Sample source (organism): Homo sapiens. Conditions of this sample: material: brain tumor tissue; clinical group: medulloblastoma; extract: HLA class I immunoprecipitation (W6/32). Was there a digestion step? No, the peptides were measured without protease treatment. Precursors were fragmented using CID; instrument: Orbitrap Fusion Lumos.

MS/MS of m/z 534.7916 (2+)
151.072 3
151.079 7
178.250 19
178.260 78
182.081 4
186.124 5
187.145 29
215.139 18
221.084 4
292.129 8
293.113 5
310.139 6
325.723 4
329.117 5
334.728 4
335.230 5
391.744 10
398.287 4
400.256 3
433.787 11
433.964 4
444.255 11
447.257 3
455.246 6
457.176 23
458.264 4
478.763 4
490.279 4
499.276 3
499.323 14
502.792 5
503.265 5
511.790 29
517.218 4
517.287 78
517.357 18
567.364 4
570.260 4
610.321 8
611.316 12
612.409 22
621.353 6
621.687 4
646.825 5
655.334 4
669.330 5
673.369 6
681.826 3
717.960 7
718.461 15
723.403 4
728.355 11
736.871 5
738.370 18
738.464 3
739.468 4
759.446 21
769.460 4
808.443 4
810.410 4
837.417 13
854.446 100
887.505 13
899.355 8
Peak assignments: [(182.081, "y1"), (187.145, "a2"), (215.139, "b2"), (292.129, "y2-H2O"), (293.113, "y2-NH3"), (310.139, "y2"), (400.256, "b4"), (444.255, "b8^2"), (457.176, "y3"), (499.323, "b5"), (502.792, "prec-CH4SO^2"), (570.260, "y4"), (612.409, "b6"), (669.330, "y5"), (759.446, "b7"), (837.417, "y7-NH3"), (854.446, "y7"), (887.505, "b8")]
Leading candidate: TIGKVLM(ox)QY
Estimated confidence: 0.99
Runners-up: none
Chemical formula: C48H81N11O14S; Monoisotopic mass: 1067.5685 Da; Precursor mass error: +0.1 ppm; Share of listed intensity explained: 40%; Bonds covered: 6 of 8; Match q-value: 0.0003; Source protein: Protein unc-13 homolog B (UNC13B, O14795); Position in protein: 1144-1152; Protein's organism: Homo sapiens; Neutral mass: 1067.569 Da; Order taken from the database: T1-I2, G3-K4